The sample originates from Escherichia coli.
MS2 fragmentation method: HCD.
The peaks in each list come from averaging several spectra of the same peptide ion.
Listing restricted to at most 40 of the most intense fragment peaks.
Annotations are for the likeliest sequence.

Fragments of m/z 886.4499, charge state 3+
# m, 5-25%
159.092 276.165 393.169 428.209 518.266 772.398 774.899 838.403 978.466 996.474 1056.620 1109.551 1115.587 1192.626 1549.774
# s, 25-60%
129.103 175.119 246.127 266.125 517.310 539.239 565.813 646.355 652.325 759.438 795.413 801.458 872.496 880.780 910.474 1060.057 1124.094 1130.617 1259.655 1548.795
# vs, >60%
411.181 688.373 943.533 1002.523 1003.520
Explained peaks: 175.12 y1, 276.17 y2, 517.31 y4, 646.36 y5, 759.44 y6, 1002.52 y8, 1130.62 y9, 565.81 y9 2+, 1259.66 y10, 1548.80 y13, 774.90 y13 2+, 910.47 y16 2+, 1003.52 y17 2+, 1060.06 y18 2+, 1124.09 y19 2+, 1192.63 y20 2+, 795.41 y20 3+, 411.18 b3, 539.24 b4, 652.33 b5, 838.40 b6, 996.47 b8, 1109.55 b9, 393.17 b3-H2O, 978.47 b8-H2O, 246.13 a2, 880.78 prec-NH3 3+, 266.13 HQ internal, 159.09 imm. W, 1549.77 y13 iso1
Peptide call: C[Carbamidomethyl]LHQLWSALSTTEKDQLEQITR
Probability: 99%
Modified residues: carbamidomethylation on C1 | Bonds covered: 15 of 21 | Source protein: Transcriptional repressor MprA (mprA, P0ACR9) | Residues: 135-156 | Species: Escherichia coli | Order not fixed by the main ion series: C1-L2, S7-A8, S10-T12, D15-Q16, Q19-I20